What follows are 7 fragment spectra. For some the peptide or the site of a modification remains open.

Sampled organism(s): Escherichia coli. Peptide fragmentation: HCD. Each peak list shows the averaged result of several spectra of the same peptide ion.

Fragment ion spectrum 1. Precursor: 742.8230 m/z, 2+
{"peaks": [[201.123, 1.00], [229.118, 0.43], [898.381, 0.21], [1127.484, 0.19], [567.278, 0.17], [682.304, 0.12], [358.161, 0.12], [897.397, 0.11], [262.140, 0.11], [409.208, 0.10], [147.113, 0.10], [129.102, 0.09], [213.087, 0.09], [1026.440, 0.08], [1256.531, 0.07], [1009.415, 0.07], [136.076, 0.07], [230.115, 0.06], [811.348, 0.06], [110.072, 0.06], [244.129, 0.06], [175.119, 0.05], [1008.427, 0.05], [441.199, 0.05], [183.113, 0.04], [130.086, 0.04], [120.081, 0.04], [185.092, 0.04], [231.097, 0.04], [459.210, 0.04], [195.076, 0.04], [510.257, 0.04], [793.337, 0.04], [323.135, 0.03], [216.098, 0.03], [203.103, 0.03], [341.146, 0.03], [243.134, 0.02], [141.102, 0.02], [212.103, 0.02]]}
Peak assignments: 120.081 [imm(F)], 129.102 [y1-H2O], 130.086 [y1-NH3], 147.113 [y1], 201.123 [a2], 203.103 [int. ET-CO], 212.103 [int. TQ-H2O], 213.087 [int. ET-H2O], 216.098 [int. QS], 229.118 [b2], 230.115 [int. TQ], 231.097 [int. ET], 243.134 [int. LE], 244.129 [y2-H2O], 262.140 [y2], 358.161 [b3], 409.208 [y3], 441.199 [b4-H2O], 459.210 [b4], 510.257 [y4], 567.278 [y5], 682.304 [y6], 793.337 [y7-H2O], 811.348 [y7], 898.381 [y8], 1008.427 [y9-H2O], 1009.415 [y9-NH3], 1026.440 [y9], 1127.484 [y10], 1256.531 [y11]
Candidates, best first: {"DLETQSQ[Deamidated]DGTFDK": 0.99}
PTMs: deamidation on Q7
Chemical formula: C61H93N15O28
Intensity explained: 88%

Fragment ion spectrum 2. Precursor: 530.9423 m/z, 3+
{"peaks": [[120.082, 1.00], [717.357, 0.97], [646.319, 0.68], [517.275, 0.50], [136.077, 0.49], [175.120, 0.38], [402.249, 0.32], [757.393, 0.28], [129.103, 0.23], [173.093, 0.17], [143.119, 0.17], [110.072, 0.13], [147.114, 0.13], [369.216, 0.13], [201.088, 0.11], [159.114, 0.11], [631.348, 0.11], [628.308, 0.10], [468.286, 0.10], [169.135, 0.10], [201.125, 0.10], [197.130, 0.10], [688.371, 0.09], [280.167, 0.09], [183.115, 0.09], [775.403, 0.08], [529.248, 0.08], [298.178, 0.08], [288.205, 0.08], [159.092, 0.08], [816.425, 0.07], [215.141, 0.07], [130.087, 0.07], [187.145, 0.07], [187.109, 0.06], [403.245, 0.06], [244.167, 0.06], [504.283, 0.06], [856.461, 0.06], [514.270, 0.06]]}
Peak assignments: 136.077 [imm(Y)], 159.114 [int. SV-CO], 169.135 [int. PV-CO], 173.093 [int. TA], 175.120 [y1], 183.115 [int. VT-H2O], 187.109 [int. SV], 197.130 [int. PV], 201.088 [int. AE], 201.125 [int. VT], 280.167 [int. PVT-H2O], 288.205 [y2], 298.178 [int. PVT], 369.216 [int. PVTA], 402.249 [y3], 403.245 [y3 iso1], 468.286 [int. PVTAV], 514.270 [b5-H2O], 517.275 [y4], 628.308 [y5-H2O], 631.348 [b6], 646.319 [y5], 688.371 [b7], 717.357 [y6], 757.393 [b8-H2O], 775.403 [b8], 816.425 [y7], 856.461 [b9-H2O]
Candidates, best first: {"YPVTAVGSVAEDNLR": 0.99}
PTMs: none
Chemical formula: C69H111N19O24
Intensity explained: 72%

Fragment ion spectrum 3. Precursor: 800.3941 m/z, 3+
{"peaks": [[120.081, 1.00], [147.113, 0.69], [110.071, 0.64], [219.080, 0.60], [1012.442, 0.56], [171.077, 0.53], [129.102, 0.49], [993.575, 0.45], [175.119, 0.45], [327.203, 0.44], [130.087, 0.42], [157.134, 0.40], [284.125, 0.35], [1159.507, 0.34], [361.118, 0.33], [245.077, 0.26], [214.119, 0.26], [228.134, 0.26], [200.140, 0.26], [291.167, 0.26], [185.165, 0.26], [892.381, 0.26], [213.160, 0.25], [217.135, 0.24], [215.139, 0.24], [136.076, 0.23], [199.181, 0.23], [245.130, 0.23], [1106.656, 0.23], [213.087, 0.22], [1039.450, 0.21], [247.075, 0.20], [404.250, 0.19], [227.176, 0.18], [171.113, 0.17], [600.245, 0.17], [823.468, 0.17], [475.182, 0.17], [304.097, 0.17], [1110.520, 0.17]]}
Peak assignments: 110.071 [imm(H)], 120.081 [imm(F)], 129.102 [y1-H2O], 130.087 [y1-NH3], 147.113 [y1], 219.080 [a2], 228.134 [int. GGL], 247.075 [b2], 304.097 [b3], 361.118 [b4], 892.381 [b9], 1039.450 [b10]
Candidates, best first: {"DMGGLPDALFVIDADHEHIAIK plus a sodium ion in place of a proton (+21.982 Da), site not determined": 0.90}

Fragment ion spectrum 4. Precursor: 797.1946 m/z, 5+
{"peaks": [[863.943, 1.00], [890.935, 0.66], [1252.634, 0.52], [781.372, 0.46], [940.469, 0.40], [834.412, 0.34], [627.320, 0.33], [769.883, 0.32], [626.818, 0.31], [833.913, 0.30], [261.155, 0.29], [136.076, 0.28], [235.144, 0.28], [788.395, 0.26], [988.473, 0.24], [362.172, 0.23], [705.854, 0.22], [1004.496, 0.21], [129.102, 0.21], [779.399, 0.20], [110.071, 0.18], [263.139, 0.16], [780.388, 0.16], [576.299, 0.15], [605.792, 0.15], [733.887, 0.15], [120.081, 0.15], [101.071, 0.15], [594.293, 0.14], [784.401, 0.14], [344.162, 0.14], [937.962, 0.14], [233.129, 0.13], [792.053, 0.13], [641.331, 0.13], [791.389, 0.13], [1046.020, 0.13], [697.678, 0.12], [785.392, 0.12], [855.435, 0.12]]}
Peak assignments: 101.071 [imm(Q)], 110.071 [imm(H)], 120.081 [imm(F)], 129.102 [y1-H2O], 136.076 [imm(Y)], 235.144 [a2], 261.155 [y2], 263.139 [b2], 344.162 [int. PYT-H2O], 362.172 [int. PYT], 576.299 [y15+++], 594.293 [b15+++], 626.818 [y11++], 627.320 [b16+++], 641.331 [b11++], 705.854 [b12++], 733.887 [y13++], 769.883 [b13++], 779.399 [y6], 784.401 [p-CH4SO^5], 833.913 [b14++], 834.412 [b14++ iso1], 855.435 [y15-NH3++], 863.943 [y15++], 890.935 [b15++], 940.469 [b16++], 1004.496 [b17++], 1046.020 [b18-H2O++], 1252.634 [y11]
Candidates, best first: {"YVEVHRPLSAEEQQNVQTM[Oxidation]PYTLPAGFTQFKDNK": 0.90}
PTMs: oxidation on M19
Chemical formula: C177H269N47O56S
Intensity explained: 79%

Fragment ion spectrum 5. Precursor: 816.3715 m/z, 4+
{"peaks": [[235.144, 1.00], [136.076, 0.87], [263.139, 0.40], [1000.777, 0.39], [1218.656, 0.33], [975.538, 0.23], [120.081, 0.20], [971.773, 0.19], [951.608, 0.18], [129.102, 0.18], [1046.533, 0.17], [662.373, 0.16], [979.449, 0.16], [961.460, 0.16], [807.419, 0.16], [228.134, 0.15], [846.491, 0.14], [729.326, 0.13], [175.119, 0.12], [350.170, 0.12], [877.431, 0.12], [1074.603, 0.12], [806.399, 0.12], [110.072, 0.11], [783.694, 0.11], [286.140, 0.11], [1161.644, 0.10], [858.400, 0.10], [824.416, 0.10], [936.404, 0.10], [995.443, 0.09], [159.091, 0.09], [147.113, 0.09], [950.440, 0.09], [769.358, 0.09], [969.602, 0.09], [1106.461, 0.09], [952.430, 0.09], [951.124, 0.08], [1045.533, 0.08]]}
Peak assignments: 110.072 [imm(H)], 120.081 [imm(F)], 136.076 [imm(Y)], 175.119 [y1], 235.144 [a2], 263.139 [b2], 350.170 [b3], 769.358 [y14++], 806.399 [y7], 877.431 [y8], 961.460 [y18++], 971.773 [y26+++], 1000.777 [y27+++]
Candidates, best first: {"YVSPDEFDEMKAEALAM[Oxidation]GFTHAAC[Carbamidomethyl]GPFVR": 0.90}
PTMs: oxidation on M17 and carbamidomethylation on C24
Chemical formula: C144H212N36O45S3
Intensity explained: 53%

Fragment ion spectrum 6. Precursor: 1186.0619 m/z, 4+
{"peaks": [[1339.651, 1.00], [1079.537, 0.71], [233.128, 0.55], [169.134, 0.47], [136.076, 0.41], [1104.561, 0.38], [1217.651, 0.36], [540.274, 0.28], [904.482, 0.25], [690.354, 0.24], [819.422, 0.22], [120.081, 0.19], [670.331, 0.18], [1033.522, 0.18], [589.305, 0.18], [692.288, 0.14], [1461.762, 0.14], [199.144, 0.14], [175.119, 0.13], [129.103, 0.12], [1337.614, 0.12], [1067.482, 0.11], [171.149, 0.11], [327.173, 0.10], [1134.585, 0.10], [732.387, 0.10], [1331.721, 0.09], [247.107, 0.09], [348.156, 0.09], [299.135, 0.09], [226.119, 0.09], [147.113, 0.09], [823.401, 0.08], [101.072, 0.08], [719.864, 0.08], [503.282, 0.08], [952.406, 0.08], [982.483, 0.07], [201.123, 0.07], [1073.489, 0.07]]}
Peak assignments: 101.072 [imm(Q)], 120.081 [imm(F)], 129.103 [y1-H2O], 136.076 [imm(Y)], 147.113 [y1], 171.149 [a2], 199.144 [b2], 201.123 [int. SI], 348.156 [int. PYS], 503.282 [y4], 540.274 [y10++], 670.331 [y12++], 719.864 [y13++], 732.387 [y7], 819.422 [y8], 823.401 [b7-H2O], 982.483 [y9], 1073.489 [b9-H2O], 1079.537 [y10], 1339.651 [y12]
Candidates, best first: {"VVYSQTYYSIGGGFIVDEEHFGQQDSAPVEVPYPYSSAADLQK": 0.60, "none of these": 0.40}

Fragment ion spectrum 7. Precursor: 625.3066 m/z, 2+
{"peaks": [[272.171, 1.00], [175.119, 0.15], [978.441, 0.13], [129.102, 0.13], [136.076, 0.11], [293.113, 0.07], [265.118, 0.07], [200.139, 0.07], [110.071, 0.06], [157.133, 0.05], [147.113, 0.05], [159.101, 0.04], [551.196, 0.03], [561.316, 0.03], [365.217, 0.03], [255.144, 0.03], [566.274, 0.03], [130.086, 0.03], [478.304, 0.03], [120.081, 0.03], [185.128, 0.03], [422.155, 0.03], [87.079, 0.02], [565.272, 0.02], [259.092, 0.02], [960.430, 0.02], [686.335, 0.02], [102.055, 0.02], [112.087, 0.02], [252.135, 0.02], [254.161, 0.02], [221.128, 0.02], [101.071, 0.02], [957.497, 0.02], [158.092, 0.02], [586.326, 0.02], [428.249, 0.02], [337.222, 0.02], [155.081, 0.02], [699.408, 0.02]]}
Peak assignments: 102.055 [imm(E)], 112.087 [imm(R-NH3)], 136.076 [imm(Y)], 157.133 [int. LA-CO], 158.092 [y1-NH3], 175.119 [y1], 185.128 [int. LA], 200.139 [int. AK], 254.161 [y2-H2O], 255.144 [y2-NH3], 259.092 [int. EE], 265.118 [a2], 272.171 [y2], 293.113 [b2], 422.155 [b3], 428.249 [int. LAKD], 551.196 [b4], 586.326 [y5], 699.408 [y6], 957.497 [y8], 960.430 [b8-H2O], 978.441 [b8]
Candidates, best first: {"YEEELAKDPR": 0.99}
PTMs: none
Chemical formula: C54H84N14O20
Intensity explained: 76%